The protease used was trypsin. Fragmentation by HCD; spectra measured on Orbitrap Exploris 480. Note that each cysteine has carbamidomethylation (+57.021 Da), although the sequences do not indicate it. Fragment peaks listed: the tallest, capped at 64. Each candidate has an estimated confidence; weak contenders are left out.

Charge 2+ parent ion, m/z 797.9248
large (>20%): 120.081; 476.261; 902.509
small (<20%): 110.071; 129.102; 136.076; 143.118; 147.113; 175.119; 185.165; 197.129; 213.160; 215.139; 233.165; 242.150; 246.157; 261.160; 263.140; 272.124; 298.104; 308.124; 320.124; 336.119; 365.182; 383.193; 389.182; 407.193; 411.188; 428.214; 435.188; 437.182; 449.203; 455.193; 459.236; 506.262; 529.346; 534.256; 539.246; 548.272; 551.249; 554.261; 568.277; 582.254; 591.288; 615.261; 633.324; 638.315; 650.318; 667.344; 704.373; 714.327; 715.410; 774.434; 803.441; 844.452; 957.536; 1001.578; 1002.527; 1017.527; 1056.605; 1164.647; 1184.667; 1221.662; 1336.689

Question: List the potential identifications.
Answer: (pyro)-QGELQVIEGEGLLAR
Confidence: very high, 99%

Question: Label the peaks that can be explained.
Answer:
mz,ion
175.119,y1
246.157,y2
298.104,b3
383.193,a4
411.188,b4
529.346,y5
539.246,b5
638.315,b6
715.410,y7
844.452,y8
957.536,y9
1056.605,y10
1184.667,y11
Looks chimeric with: LFNGYVVVIDPGFR (2+, m/z 798.43): b2 261.160, y4 476.261, y5 591.288, y6 704.373, y7 803.441, y8 902.509, y9 1001.578, y10 1164.647, y11 1221.662